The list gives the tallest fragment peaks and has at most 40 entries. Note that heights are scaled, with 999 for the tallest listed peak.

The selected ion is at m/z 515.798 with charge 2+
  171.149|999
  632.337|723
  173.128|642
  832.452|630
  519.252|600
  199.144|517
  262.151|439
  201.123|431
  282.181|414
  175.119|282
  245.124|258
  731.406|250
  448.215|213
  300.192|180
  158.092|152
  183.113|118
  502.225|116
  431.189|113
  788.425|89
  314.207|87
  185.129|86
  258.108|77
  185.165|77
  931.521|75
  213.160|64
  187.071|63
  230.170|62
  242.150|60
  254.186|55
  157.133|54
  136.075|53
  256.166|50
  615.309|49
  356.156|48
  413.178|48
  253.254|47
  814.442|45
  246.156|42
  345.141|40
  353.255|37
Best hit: VVTVIAGESR - 99%
Modified residues: none; Monoisotopic mass: 1029.5819 Da; Intensity explained: 94%; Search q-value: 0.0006; Taxon: Mytilus galloprovincialis; Neutral mass: 1029.581 Da; Order not shown by the fragments: G7-E8
Annotation:
157.133,internal IA-CO
158.092,y1-NH3
171.149,a2
173.128,internal VT-CO
175.119,y1
183.113,internal VT-H2O
185.129,internal IA
185.165,internal VI-CO
187.071,internal GE
199.144,b2
201.123,internal VT
213.160,internal VI
242.150,internal IAG
245.124,y2-NH3
258.108,internal AGE
262.151,y2
282.181,b3-H2O
300.192,b3
314.207,internal TVI
345.141,internal AGES
431.189,y4-NH3
448.215,y4
502.225,y5-NH3
519.252,y5
615.309,y6-NH3
632.337,y6
731.406,y7
814.442,y8-H2O
832.452,y8
931.521,y9

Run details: Sample: Mytilus galloprovincialis. The sample: material: oocytes; multiplexed conditions: seawater control, DMSO 1.5 M, ethylene glycol 1.5 M, each cryoprotectant with flash freezing or monitored slow freezing; fraction: 1. Digested with trypsin. Instrument used: LTQ Orbitrap Elite.